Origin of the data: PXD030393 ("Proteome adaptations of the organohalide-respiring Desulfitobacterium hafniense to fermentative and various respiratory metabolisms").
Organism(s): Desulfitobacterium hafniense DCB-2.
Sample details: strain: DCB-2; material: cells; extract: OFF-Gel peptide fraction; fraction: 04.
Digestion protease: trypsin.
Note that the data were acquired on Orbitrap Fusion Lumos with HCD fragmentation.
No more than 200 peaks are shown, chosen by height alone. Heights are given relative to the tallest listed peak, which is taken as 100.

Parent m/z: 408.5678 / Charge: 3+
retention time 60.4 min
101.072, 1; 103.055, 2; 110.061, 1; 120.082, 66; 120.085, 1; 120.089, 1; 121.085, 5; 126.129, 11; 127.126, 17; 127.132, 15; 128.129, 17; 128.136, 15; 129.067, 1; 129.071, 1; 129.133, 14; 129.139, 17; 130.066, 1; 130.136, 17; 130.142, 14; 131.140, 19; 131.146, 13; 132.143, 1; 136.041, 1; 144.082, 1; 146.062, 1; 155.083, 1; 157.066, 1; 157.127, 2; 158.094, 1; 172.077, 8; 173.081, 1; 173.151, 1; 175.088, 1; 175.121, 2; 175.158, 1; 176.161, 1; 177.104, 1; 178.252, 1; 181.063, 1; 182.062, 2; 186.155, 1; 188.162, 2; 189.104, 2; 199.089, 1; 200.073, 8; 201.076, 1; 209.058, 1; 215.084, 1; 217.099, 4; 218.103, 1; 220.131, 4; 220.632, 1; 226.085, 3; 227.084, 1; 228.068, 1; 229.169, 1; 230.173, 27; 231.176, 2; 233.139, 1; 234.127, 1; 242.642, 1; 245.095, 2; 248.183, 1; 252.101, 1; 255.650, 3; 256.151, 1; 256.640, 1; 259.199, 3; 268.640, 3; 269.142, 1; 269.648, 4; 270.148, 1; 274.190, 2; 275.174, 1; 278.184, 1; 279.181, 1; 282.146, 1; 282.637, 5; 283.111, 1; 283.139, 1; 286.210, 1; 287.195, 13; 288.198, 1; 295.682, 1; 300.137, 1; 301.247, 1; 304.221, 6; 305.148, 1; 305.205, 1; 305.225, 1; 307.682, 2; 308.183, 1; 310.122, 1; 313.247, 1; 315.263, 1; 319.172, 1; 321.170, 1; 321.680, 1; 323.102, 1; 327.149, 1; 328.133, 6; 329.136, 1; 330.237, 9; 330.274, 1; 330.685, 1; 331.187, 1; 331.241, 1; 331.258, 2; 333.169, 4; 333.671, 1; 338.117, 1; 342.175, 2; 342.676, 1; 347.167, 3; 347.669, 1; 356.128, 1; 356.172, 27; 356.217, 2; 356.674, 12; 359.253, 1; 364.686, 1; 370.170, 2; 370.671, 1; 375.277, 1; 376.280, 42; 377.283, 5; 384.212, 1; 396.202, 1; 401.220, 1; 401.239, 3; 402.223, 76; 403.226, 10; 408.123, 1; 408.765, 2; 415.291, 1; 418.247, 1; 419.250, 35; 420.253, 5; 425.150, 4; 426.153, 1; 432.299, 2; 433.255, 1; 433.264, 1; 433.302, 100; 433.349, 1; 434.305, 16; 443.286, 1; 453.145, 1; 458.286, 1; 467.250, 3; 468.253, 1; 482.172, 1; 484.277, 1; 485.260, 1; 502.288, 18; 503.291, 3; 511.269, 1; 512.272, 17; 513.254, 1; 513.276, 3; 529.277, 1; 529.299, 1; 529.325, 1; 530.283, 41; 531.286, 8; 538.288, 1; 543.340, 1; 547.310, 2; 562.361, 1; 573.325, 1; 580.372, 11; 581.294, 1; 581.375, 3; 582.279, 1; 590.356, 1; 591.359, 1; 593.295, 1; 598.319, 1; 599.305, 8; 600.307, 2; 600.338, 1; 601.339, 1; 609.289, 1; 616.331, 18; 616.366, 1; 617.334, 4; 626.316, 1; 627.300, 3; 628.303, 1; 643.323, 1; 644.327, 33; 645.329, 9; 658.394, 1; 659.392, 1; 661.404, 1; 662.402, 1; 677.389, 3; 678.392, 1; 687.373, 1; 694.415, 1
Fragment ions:
mz,ion
376.280,y1 +K(+229.16)
433.302,y2 +G
580.372,y3 +F
694.415,y4 +N
287.195,b1 +(+229.16)-G
402.223,b2 +D
530.283,b3 +Q
644.327,b4 +N
359.253,y1-NH3
415.291,y2-H2O
562.361,y3-H2O
677.389,y4-NH3
384.212,b2-H2O
512.272,b3-H2O
513.254,b3-NH3
626.316,b4-H2O
627.300,b4-NH3
259.199,a1
502.288,a3
616.331,a4
101.072,immonium Q
120.082,immonium F
230.173,intact tag
126.129,reporter ion
127.126,reporter ion
127.132,reporter ion
128.129,reporter ion
128.136,reporter ion
129.133,reporter ion
129.139,reporter ion
130.136,reporter ion
130.142,reporter ion
131.140,reporter ion
131.146,reporter ion
121.085,immonium F 13C
132.143,reporter ion 13C
231.176,intact tag 13C
288.198,b1 13C
377.283,y1 13C
403.226,b2 13C
434.305,y2 13C
503.291,a3 13C
513.276,b3-H2O 13C
531.286,b3 13C
581.375,y3 13C
617.334,a4 13C
628.303,b4-NH3 13C
645.329,b4 13C
678.392,y4-NH3 13C
Best candidate: (+229.16)-GDQNFGK(+229.16)
Est. probability: 98%
Mods: a TMT 6/10/11-plex tag on the N-terminus and a TMT 6/10/11-plex tag on K7; Calculated monoisotopic mass: 1222.6712 Da; Error: +8.5 ppm; Matched intensity: 72%; Cleavages seen: 6 of 6; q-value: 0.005; Organism: Desulfitobacterium hafniense; Stretches of unproven order: none